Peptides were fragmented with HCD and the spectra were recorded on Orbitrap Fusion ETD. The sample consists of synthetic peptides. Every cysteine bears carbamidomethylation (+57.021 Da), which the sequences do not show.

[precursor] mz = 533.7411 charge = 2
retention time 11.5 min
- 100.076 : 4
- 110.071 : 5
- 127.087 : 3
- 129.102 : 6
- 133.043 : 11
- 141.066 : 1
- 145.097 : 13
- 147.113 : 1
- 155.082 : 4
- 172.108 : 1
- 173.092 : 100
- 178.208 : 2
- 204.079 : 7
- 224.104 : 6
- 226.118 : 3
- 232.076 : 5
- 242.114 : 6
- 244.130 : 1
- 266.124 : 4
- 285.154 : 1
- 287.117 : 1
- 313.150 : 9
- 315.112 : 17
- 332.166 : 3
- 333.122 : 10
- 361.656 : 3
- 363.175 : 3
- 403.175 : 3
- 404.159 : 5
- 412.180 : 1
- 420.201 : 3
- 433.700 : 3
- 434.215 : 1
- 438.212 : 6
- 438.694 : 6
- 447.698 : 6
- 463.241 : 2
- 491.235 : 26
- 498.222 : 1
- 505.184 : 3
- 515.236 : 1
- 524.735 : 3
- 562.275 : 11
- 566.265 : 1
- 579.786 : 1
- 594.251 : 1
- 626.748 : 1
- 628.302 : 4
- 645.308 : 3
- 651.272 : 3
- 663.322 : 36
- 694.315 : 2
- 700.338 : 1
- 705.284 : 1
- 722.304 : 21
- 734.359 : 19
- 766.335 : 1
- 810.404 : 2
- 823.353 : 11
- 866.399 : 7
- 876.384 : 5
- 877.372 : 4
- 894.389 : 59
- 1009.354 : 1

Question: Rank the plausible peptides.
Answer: ATCAPQHGAPG (prob. 0.99)

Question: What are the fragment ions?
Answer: H immonium (110.071), C(cam) immonium (133.043), a2+ (145.097), b2-H2O+ (155.082), b2+ (173.092), int. CA-CO (204.079), y3-H2O+ (226.118), int. CA (232.076), y3+ (244.130), int. QH (266.124), b3-H2O+ (315.112), y7++ (332.166), b3+ (333.122), int. PQH (363.175), b8-H2O++ (403.175), b4+ (404.159), b8++ (412.180), int. PQHG (420.201), int. APQH (434.215), y5+ (438.212), b9-H2O++ (438.694), b9++ (447.698), int. PQHGA (491.235), y10++ (498.222), precursor-H2O++ (524.735), y6+ (566.265), y7+ (663.322), y8+ (734.359), b7+ (766.335), b8+ (823.353), a9+ (866.399), b9-H2O+ (876.384), b9-NH3+ (877.372), b9+ (894.389)

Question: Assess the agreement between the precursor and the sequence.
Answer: +1.4 ppm, based on a calculated m/z of 533.7404.